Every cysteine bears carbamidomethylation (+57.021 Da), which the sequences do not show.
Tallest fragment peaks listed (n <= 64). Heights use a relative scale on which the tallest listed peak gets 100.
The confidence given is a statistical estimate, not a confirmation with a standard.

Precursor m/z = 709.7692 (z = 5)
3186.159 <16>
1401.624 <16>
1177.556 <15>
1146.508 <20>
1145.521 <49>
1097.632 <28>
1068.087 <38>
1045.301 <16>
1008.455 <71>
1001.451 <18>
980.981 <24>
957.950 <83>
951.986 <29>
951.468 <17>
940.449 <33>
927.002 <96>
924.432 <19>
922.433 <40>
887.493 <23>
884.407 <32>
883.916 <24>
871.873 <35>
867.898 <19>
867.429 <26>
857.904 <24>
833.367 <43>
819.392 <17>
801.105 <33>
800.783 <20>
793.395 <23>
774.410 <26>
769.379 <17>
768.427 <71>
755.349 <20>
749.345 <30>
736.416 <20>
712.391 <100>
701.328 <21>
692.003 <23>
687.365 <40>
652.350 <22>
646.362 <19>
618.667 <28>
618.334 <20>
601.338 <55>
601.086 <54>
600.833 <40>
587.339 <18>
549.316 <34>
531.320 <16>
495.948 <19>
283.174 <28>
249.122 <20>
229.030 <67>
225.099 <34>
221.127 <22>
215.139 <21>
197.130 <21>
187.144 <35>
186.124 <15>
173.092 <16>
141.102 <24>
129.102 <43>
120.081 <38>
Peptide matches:
#1 [-17.0265]-QESFTKEPASGPPAPGKPPHISSHPLLQDLAATR	0.90
Elemental formula: C158H246N44O49; Bonds covered: 11 of 33; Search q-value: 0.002; Protein match: Centrosomal protein of 170 kDa protein B (CEP170B, Q9Y4F5); Location: 866-899; Neutral mass: 3543.810 Da; Residues whose order the peaks leave open: Q1-E7, P8-A9, S10-G11, P13-A14, P15-K17, P18-H24, P25-L26, L30-R34
Fragment ions: [(712.391, "y20+++"), (927.002, "y17++"), (768.427, "y22+++"), (1145.521, "b11"), (833.367, "b7"), (120.081, "imm F"), (1068.087, "y20++"), (549.316, "y10++"), (618.667, "y17+++ isotope"), (283.174, "internal PGK"), (1097.632, "y10"), (774.410, "y7"), (887.493, "y8"), (652.350, "y12-H2O++"), (800.783, "y23+++"), (618.334, "y17+++"), (646.362, "y6"), (1001.451, "b9"), (531.320, "y5")]

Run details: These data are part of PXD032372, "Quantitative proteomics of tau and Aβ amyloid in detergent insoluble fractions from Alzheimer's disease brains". Organism(s): Homo sapiens. Sample conditions: material: frontal cortex; clinical group: Alzheimer's disease. Enzymatic digestion was performed using trypsin. Mass spectrometer: Orbitrap Eclipse. Fragmentation method: HCD.